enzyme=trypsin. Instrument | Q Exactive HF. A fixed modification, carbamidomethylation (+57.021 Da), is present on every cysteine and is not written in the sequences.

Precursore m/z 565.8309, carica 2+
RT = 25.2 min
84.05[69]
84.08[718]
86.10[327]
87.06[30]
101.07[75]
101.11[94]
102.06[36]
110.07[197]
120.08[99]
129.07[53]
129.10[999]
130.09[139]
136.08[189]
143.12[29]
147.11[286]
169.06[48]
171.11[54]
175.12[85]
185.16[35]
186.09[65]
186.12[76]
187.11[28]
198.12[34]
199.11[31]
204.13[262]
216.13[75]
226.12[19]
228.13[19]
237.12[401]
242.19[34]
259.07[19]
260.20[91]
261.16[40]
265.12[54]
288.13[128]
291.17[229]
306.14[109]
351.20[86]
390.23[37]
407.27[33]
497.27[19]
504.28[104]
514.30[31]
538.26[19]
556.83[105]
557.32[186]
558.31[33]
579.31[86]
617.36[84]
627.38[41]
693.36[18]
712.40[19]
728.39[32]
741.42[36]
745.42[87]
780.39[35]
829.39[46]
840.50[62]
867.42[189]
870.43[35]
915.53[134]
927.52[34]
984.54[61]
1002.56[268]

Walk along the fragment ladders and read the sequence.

In neutral form, the 2+ precursor at m/z 565.8309 has a mass of 1129.647 Da.

From a start of water plus a proton (19.018), the y ions read from the C-terminal end:
y1 147.11: +128.09 = K
y2 204.13: +57.02 = G
y3 291.17: +87.04 = S
y4 390.23: +99.06 = V
y5 504.28: +114.05 = N
y6 617.36: +113.08 = L/I
y7 745.42: +128.06 = Q
y9 915.53: +170.11 = possibly A + V, or G + L/I (order not shown)
y10 1002.56: +87.03 = S
Final y -> MH+: 128.09 = K

b series | from N-terminus | start H+ (1.007):
b2 216.13: +215.12 = possibly K + S (order not shown)
b? 514.30: +298.17 = a gap that this step does not resolve
b? 627.38: +113.08 = L/I
b? 741.42: +114.04 = N
b? 840.50: +99.08 = V
b? 927.52: +87.02 = S
b? 984.54: +57.02 = G
How far from the last b ion to MH+ minus water? 128.10 = K

Sequence with mass gaps: KS[gap 170.11]QLNVSGK. Each L may be isoleucine.

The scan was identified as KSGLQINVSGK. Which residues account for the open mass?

The gap of 170.11 is GL, calculated 170.106.
Peptide mass: 1129.646 Da (calculated).

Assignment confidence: firm, 99%
Assigned peaks: 84.05: imm Q-NH3 | 84.08: imm K-NH3 | 86.10: imm L/I | 87.06: imm N | 101.07: imm Q | 101.11: a_1 | 129.10: y_1-H2O | 130.09: y_1-NH3 | 147.11: y_1 | 186.12: y_2-H2O | 187.11: y_2-NH3 | 198.12: b_2-H2O | 199.11: b_2-NH3 | 204.13: y_2 | 216.13: b_2 | 291.17: y_3 | 390.23: y_4 | 497.27: b_5-NH3 | 504.28: y_5 | 514.30: b_5 | 556.83: precursor-H2O²⁺ | 557.32: precursor-NH3²⁺ | 617.36: y_6 | 627.38: b_6 | 728.39: y_7-NH3 | 741.42: b_7 | 745.42: y_7 | 840.50: b_8 | 915.53: y_9 | 927.52: b_9 | 984.54: b_10 | 1002.56: y_10
Probably mixed in: TYSSNPTFSK, 2+, precursor 566.27. Ions: 265.12: b_2 | 579.31: y_5 | 693.36: y_6 | 780.39: y_7 | 867.42: y_8